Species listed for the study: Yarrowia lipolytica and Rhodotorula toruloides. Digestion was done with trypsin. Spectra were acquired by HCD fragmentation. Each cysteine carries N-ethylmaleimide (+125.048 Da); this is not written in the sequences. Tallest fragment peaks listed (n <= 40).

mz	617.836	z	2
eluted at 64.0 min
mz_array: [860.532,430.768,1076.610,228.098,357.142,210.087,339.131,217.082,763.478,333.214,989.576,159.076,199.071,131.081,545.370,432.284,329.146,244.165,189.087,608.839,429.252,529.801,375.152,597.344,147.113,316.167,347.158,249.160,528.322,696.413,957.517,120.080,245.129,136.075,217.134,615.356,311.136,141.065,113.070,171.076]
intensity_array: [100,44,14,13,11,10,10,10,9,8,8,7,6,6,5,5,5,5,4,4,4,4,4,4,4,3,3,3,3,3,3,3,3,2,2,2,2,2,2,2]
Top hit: GTSEPFALVSVK
Probability: 0.99
Formula: C56H91N13O18 | Monoisotopic mass: 1233.6605 Da | Bond coverage: 8 of 11 | Protein match: BY PROTMAP: gi|472581348|gb|EMS19087.1| tRNA modification GTPase [Rhodosporidium toruloides NP11] gi|647395466|emb|CDR36899.1| RHTO0S02e08306g1_1 [Rhodosporidium toruloides] (FGENESH: predicted gene_8.229, A0A0K3CHT8) | Residues: 415-426 | Species: Rhodotorula toruloides | Order not fixed by the main ion series: G1-T2, F6-A7, S10-V11
Assignments:
- 147.113: y1
- 333.214: y3
- 432.284: y4
- 545.370: y5
- 763.478: y7
- 860.532: y8
- 430.768: y8^2
- 989.576: y9
- 1076.610: y10
- 159.076: b2
- 375.152: b4
- 529.801: y10-H2O^2
- 141.065: b2-H2O
- 228.098: b3-H2O
- 357.142: b4-H2O
- 131.081: a2
- 347.158: a4
- 608.839: parent-H2O^2
- 171.076: TS-H2O internal
- 189.087: TS internal
- 199.071: SE-H2O internal
- 217.082: SE internal
- 217.134: PF-CO internal
- 245.129: PF internal
- 316.167: PFA internal
- 429.252: PFAL internal
- 528.322: PFALV internal
- 615.356: PFALVS internal
- 120.080: imm F